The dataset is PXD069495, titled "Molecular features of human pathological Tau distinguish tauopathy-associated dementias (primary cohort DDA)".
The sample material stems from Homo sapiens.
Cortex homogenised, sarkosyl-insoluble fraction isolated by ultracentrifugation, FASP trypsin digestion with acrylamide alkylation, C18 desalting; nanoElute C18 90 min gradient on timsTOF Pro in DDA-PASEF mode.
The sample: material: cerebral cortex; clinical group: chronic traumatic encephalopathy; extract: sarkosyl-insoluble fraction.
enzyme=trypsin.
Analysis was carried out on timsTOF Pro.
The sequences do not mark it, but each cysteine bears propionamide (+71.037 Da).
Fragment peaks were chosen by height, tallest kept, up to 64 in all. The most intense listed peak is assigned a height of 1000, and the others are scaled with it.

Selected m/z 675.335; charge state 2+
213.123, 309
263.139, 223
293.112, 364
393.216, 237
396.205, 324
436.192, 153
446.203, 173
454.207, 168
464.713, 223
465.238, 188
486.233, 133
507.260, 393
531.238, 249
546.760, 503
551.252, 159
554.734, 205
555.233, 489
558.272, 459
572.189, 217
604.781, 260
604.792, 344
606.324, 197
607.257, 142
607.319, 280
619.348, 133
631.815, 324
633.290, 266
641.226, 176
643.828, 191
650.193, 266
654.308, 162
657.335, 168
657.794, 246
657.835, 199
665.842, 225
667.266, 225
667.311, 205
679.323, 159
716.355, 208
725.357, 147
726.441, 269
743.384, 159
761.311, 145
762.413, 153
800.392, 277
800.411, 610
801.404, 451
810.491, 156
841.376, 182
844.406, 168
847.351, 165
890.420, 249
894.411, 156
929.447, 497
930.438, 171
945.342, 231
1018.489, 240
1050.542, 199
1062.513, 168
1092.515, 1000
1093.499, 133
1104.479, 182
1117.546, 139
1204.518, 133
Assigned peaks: 507.26: y4; 546.76: y9(2+); 606.32: y5; 631.82: y11(2+); 743.38: y6; 800.41: y7; 929.45: y8; 930.44: b9; 1092.52: y9; 1104.48: b10
Best hit: SAVYEGHVSCVK - 0.99
Monoisotopic mass: 1348.6445 Da
Matched intensity: 25%
Cleavages seen: 9 of 11
Neutral mass: 1348.655 Da
Peptide ends: one end was not made by the enzyme
Residues the ladder does not order: A2-V3, V11-K12